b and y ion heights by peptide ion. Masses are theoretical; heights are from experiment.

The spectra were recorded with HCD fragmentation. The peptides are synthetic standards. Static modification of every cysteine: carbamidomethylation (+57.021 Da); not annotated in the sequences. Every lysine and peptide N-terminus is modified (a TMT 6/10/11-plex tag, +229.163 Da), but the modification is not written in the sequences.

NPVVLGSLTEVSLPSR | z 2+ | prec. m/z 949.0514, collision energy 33
175.119 4 y1
344.213 100 b1
359.204 12 y3
441.266 8 b2
540.334 29 b3
559.320 4 y5
639.403 33 b4
658.388 12 y6
752.487 21 b5
809.508 4 b6
888.479 4 y8
896.540 4 b7
1088.595 4 y10
1145.616 21 y11
1239.715 4 b10
1258.700 17 y12
1357.769 12 y13
1553.890 29 y15

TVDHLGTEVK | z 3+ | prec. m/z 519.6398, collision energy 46
331.218 10 b1
341.690 14 b4^2
376.276 21 y1
426.742 1 b6^2
430.286 9 b2
475.344 12 y2
545.313 100 b3
604.387 5 y3
682.372 10 b4
705.434 2 y4
762.456 10 y5

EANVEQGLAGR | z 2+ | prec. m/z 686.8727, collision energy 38
175.119 78 y1
232.140 21 y2
303.178 23 y3
359.213 100 b1
416.262 9 y4
430.250 40 b2
473.283 27 y5
544.293 68 b3
601.342 50 y6
643.361 54 b4
730.384 20 y7
772.404 51 b5
829.453 12 y8
900.462 15 b6
943.496 15 y9
957.484 41 b7
1014.533 40 y10
1070.568 11 b8
1141.605 5 b9

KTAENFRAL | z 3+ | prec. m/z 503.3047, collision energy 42
132.102 17 y1
203.139 10 y2
294.218 14 b1^2
344.742 13 b2^2
359.240 7 y3
380.260 21 b3^2
444.781 58 b4^2
501.803 100 b5^2
506.309 8 y4
575.337 35 b6^2
587.428 3 b1
620.352 45 y5
653.388 2 b7^2
749.394 9 y6
820.431 12 y7
921.479 18 y8
1002.598 2 b5

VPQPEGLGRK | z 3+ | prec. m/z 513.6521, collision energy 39
295.203 1 y3^2
329.239 47 b1
376.276 12 y1
380.256 32 y5^2
426.291 1 b2
493.303 19 y7^2
554.350 19 b3
557.333 5 y8^2
582.340 2 b9^2
605.859 100 y9^2
759.504 2 y5
780.445 4 b5
837.467 3 b6
985.599 9 y7
1210.711 1 y9

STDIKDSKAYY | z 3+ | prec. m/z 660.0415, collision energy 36
317.202 9 b1
418.250 7 b2
502.313 11 b5^2
533.277 100 b3
559.827 69 b6^2
603.343 8 b7^2
646.361 17 b4
666.882 9 y7^2
723.424 100 y8^2
773.440 12 y4
780.937 11 y9^2
781.971 4 b8^2
831.461 22 y10^2
860.472 76 y5
975.498 19 y6
1118.646 11 b6

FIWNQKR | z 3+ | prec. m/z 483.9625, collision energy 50
175.119 41 y1
377.239 100 b1
480.782 1 y5^2
490.323 36 b2
676.402 5 b3
774.478 2 y4
790.445 4 b4
918.503 2 b5
960.558 2 y5

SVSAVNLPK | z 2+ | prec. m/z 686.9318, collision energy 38
317.202 28 b1
376.276 10 y1
416.271 19 b2
473.328 100 y2
503.303 18 b3
574.340 29 b4
586.413 11 y3
673.408 25 b5
700.456 18 y4
787.451 37 b6
799.524 7 y5
870.561 4 y6
900.535 24 b7
957.593 8 y7
1056.661 3 y8

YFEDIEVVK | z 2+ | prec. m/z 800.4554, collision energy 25
376.276 63 y1
393.234 38 b1
475.344 34 y2
540.302 19 b2
574.413 33 y3
669.345 29 b3
703.455 30 y4
784.371 100 b4
816.539 87 y5
897.456 26 b5
931.566 27 y6
1026.498 42 b6
1060.609 20 y7
1125.567 37 b7
1207.677 42 y8
1224.635 50 b8